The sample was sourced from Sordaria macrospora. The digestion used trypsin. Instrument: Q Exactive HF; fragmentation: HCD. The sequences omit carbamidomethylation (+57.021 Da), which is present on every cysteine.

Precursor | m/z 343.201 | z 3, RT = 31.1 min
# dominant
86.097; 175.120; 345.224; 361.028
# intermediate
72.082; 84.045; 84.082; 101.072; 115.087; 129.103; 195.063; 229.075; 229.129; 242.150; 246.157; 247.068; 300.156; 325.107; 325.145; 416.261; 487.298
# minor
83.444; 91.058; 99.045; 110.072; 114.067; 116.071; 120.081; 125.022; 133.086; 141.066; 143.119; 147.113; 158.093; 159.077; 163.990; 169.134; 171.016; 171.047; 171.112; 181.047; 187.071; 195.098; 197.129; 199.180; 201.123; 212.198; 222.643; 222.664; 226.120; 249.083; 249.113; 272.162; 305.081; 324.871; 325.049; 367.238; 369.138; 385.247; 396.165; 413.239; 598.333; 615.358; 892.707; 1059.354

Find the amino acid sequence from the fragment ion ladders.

The precursor ion (m/z 343.201, charge 3+) has a neutral mass of 1026.581 Da.

y ladder, starting at 19.018 for water plus a proton, read from the C-terminus:
y1 175.120: +156.102 = R
y2 246.157: +71.037 = A
y3 345.224: +99.067 = V
y4 416.261: +71.037 = A
y5 487.298: +71.037 = A
y6 615.358: +128.060 = Q
Last y ion to whole peptide (MH+): 412.23 = a stretch of undetermined residues

b series | from N-terminus | start H+ (1.007):
b 187.071: +186.064 = maybe W, or A + D, or E + G; order not shown
b 300.156: +113.085 = L/I
b 413.239: +113.083 = L/I

Together the steps give [186.064]LLQAAVAR, with each open stretch written as its mass. Mass does not tell L from I, so L stands for either.

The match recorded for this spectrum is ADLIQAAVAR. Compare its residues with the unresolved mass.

AD weighs 186.064, for the gap of 186.064.
The peptide's calculated mass is 1026.582 Da.

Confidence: 0.99
Fragment ions: 72.082 [immonium V] | 84.045 [immonium Q-NH3] | 86.097 [immonium L/I] | 101.072 [immonium Q] | 143.119 [AV-CO internal] | 158.093 [y1-NH3+] | 159.077 [a2+] | 171.112 [AV internal] | 175.120 [y1+] | 187.071 [b2+] | 229.129 [y2-NH3+] | 242.150 [IQ internal] | 246.157 [y2+] | 272.162 [a3+] | 300.156 [b3+] | 345.224 [y3+] | 385.247 [a4+] | 413.239 [b4+] | 416.261 [y4+] | 487.298 [y5+] | 598.333 [y6-NH3+] | 615.358 [y6+]